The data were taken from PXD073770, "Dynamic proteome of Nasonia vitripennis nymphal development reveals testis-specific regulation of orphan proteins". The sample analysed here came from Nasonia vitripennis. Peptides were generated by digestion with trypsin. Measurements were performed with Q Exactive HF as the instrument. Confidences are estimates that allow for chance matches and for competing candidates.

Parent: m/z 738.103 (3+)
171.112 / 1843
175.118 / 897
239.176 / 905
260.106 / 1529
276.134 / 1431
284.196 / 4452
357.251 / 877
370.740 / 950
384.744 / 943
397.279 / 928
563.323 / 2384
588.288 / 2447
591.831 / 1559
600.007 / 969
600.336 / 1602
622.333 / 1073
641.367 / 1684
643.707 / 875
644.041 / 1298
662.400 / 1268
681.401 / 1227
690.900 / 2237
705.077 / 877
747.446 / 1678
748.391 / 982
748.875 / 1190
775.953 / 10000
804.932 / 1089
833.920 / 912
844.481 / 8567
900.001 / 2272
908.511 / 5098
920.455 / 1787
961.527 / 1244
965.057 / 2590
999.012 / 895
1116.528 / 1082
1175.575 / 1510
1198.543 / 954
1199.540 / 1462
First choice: VAIIQHGLVVPTSEPIRVQR, probability 99%
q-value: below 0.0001 | Protein match: Beta-ureidopropionase (100113520, A0A7M7G525) | Protein positions: 68-87 | Protein's organism: Nasonia vitripennis | Order not shown by the fragments: P11-E14, P15-Q19
Explained peaks: y14^2 (775.95) | y15^2 (844.48) | y16^2 (908.51) | b3 (284.20) | y17^2 (965.06) | y16-17^2 (900.00) | y12^2 (690.90) | b2 (171.11) | y11^2 (641.37) | y13^2 (747.45) | y10^2 (591.83) | y17^3 iso1 (644.04) | b6 (662.40) | y18^3 (681.40) | y6^2 (384.74) | b4 (397.28) | y1 (175.12) | y19^3 (705.08) | y17^3 (643.71)